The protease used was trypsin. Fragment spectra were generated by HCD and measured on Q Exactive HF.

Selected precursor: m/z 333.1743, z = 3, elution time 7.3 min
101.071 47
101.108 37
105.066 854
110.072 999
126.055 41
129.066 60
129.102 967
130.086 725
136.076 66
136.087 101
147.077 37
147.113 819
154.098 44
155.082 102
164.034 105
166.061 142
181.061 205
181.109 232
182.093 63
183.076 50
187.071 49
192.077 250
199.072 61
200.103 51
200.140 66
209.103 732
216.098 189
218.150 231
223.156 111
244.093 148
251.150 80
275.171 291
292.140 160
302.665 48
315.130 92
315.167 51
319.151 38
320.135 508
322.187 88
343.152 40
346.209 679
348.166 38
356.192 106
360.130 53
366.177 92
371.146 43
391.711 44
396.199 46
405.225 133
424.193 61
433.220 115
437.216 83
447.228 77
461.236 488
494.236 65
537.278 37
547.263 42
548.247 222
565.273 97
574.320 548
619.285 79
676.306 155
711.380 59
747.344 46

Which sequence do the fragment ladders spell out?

The precursor sits at m/z 333.1743 with charge 3+, so the neutral mass is 996.501 Da.

Starting from water plus a proton (19.018), the y series reads from the C-terminus:
y1 147.113: +128.095 = K
y2 218.150: +71.037 = A
y3 275.171: +57.021 = G
y4 346.209: +71.038 = A
y5 461.236: +115.027 = D
y6 574.320: +113.084 = L/I
y7 711.380: +137.060 = H
Remainder from the last y ion to MH+: 286.13 = residues left unassigned

b series, N-terminal residue first, counted from a proton (1.007):
b2 216.098: +215.091 = a mass that would fit N + T, or Q + S
b4 424.193: +208.095 = a mass that would fit A + H
b5 537.278: +113.085 = L/I

Given the precursor mass, the b ion at 216.098 and the y ion at 711.380 break bonds that are 71.04 apart: A

Combined: {215.091}AHLDAGAK. These steps give only the mass of each gap. Each L may be isoleucine.

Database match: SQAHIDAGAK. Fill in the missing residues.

SQ accounts for the 215.091 gap (calc. 215.091).
Its calculated mass is 996.499 Da, and the precursor gives 996.501.

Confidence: secure
Assignments: 147.113 (y1); 218.150 (y2); 275.171 (y3); 346.209 (y4); 461.236 (y5); 574.320 (y6); 711.380 (y7); 356.192 (y7^2+); 391.711 (y8^2+); 216.098 (b2); 424.193 (b4); 537.278 (b5); 129.102 (y1-18); 130.086 (y1-17); 200.140 (y2-18); 447.228 (y9-17^2+); 199.072 (b2-17); 396.199 (a4); 129.066 (int(AG)); 181.109 (int(AH-28)); 187.071 (int(DA)); 200.103 (int(QA)); 209.103 (int(AH)); 223.156 (int(HI-28)); 244.093 (int(DAG)); 251.150 (int(HI)); 315.130 (int(DAGA)); 322.187 (int(AHI)); 366.177 (int(HID)); 437.216 (int(AHID)); 101.071 (imm. Q); 101.108 (imm. K); 110.072 (imm. H)